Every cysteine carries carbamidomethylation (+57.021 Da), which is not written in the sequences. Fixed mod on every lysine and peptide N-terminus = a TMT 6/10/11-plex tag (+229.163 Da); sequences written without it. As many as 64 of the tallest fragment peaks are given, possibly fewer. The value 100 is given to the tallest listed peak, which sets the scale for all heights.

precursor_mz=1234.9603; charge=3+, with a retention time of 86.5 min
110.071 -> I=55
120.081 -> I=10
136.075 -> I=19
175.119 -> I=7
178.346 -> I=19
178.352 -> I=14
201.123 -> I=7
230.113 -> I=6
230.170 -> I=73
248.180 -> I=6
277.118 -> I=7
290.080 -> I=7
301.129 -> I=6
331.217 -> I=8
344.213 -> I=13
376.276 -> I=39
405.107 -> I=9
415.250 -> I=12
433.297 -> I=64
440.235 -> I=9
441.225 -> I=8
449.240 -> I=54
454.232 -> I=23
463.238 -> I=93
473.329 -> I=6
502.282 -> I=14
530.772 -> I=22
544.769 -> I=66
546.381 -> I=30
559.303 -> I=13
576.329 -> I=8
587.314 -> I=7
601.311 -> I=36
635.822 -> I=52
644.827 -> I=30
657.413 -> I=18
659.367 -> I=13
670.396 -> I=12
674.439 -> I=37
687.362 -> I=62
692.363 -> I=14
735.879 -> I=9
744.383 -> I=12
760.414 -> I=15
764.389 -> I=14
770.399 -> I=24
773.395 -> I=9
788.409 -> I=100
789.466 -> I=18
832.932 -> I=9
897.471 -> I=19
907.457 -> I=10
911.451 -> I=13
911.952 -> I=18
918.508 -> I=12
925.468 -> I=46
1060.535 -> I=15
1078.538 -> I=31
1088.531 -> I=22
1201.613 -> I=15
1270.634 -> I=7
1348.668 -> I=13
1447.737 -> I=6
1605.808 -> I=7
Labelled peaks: 110.071 (immonium H), 120.081 (immonium F), 136.075 (immonium Y), 201.123 (int. LS), 230.113 (int. QT), 230.170 (cleaved tag), 277.118 (int. FE), 290.080 (int. CE), 301.129 (int. HY), 344.213 (b1), 376.276 (y1), 405.107 (int. CED), 415.250 (b2), 433.297 (y2), 454.232 (b7-H2O^2), 463.238 (b7^2), 502.282 (b3), 530.772 (y7-H2O^2), 544.769 (b8^2), 546.381 (y3), 559.303 (b4), 601.311 (b9^2), 635.822 (b10-H2O^2), 644.827 (b10^2), 657.413 (y4-NH3), 659.367 (a5), 674.439 (y4), 687.362 (b5), 692.363 (b11-H2O^2), 735.879 (b12-H2O^2), 760.414 (a6), 764.389 (b13-H2O^2), 770.399 (b6-H2O), 773.395 (b13^2), 788.409 (b6), 789.466 (y5), 897.471 (a7), 907.457 (b7-H2O), 911.451 (b15^2), 911.952 (b15^2 M+1), 918.508 (y6), 925.468 (b7), 1060.535 (y7-H2O), 1078.538 (y7), 1088.531 (b8), 1201.613 (b9), 1270.634 (b10-H2O), 1348.668 (y10), 1447.737 (y11), 1605.808 (y13)
Match: NASGQTHYLSLSGFELYGTVNGVCEDQLGK
Posterior probability: 90%
Monoisotopic mass: 3701.8401 Da | Mass error: +5.1 ppm | Intensity explained: 87% | Cleavages seen: 22 of 29 | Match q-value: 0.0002 | Order not fixed by the main ion series: L11-G13, F14-E15, L16-Y17, G18-T19, N21-V23

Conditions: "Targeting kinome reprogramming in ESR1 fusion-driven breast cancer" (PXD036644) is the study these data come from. The study covers Homo sapiens and Mus musculus. Conditions of this sample: material: patient-derived xenograft tumor; clinical group: ER-positive breast cancer; fraction: 05. The proteins were cleaved with trypsin. Measured on LTQ Orbitrap (HCD).